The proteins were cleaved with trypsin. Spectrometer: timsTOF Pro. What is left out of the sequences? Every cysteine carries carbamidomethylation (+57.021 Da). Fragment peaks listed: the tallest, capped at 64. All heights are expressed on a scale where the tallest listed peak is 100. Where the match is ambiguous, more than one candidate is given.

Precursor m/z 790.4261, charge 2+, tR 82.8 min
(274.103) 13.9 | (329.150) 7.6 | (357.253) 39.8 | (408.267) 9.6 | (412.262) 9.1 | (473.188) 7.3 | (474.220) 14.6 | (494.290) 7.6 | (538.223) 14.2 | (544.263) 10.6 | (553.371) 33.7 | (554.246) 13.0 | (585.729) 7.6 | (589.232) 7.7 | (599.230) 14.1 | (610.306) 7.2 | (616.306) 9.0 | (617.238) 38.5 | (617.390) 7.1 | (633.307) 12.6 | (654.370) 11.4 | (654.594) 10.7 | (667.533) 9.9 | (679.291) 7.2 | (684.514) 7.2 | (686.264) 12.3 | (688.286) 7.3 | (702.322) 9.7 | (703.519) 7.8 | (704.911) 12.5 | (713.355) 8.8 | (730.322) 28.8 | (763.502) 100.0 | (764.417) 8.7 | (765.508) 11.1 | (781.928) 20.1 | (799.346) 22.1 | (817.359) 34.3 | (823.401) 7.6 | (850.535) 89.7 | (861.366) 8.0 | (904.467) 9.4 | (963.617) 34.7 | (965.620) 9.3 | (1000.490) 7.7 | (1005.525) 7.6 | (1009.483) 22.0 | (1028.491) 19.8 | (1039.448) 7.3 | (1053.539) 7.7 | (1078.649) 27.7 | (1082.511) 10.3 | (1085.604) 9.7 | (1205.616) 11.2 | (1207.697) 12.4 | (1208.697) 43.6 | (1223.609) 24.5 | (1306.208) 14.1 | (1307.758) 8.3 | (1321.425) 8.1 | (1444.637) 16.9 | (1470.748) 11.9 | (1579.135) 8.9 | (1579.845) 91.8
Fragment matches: 763.502 is y7+, 1579.845 is prec+, 850.535 is y8+, 357.253 is y3+, 617.238 is b6+, 963.617 is y9+, 817.359 is b8+, 553.371 is y5+, 730.322 is b7+, 1078.649 is y10+, 1223.609 is b12+, 799.346 is b8-H2O+, 1009.483 is b10-H2O+, 781.928 is prec-NH3++, 599.230 is b6-H2O+, 274.103 is b3+, 1207.697 is y11+, 1205.616 is b12-H2O+
Peptide call: N[Deamidated]GTVEDLSPIPVPIK [0.98]
Modified residues: deamidation on N1 | Chemical formula: C71H118N16O24 | Theoretical neutral mass: 1578.8505 Da | Precursor error: -8.1 ppm | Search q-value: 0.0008 | Observed mass: 1578.838 Da | Order not fixed by the main ion series: N1-T3, P9-I10, P11-V12, P13-K15